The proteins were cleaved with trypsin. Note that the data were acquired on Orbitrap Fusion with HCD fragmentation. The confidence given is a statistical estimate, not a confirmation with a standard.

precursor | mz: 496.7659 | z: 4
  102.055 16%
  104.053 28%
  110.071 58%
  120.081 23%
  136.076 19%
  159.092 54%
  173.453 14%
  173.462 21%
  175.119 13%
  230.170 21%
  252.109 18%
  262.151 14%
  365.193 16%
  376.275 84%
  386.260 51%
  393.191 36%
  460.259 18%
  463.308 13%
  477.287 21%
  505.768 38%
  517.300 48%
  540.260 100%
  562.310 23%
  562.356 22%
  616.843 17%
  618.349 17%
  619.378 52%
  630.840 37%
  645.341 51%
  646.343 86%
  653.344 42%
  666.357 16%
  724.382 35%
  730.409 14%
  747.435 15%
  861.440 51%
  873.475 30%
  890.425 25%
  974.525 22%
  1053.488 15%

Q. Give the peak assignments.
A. 102.06 (Imm-E), 104.05 (Imm-M), 110.07 (Imm-H), 120.08 (Imm-F), 175.12 (y1+), 230.17 (whole tag), 252.11 (int. NH), 262.15 (y2+), 365.19 (int. INH), 386.26 (b2+), 393.19 (y3+), 505.77 (b7++), 517.30 (b3+), 540.26 (y4+), 562.31 (b8++), 618.35 (a4+), 630.84 (b9++), 646.34 (b4+), 653.34 (y5+), 666.36 (b10++), 724.38 (y6+), 861.44 (y7+), 873.48 (b6+), 974.53 (y8+)

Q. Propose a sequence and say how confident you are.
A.
1) (tmt)-VGMEINHLHALFMSR (0.99)
Further peaks fit a co-eluting peptide: (tmt)-ETQGMNYWQGWK(tmt) (4+, m/z 497.25): 376.28 (y1+), 460.26 (b2+), 562.36 (y2+), 619.38 (y3+), 645.34 (b4+), 747.44 (y4+), 890.43 (b6+), 1053.49 (b7+)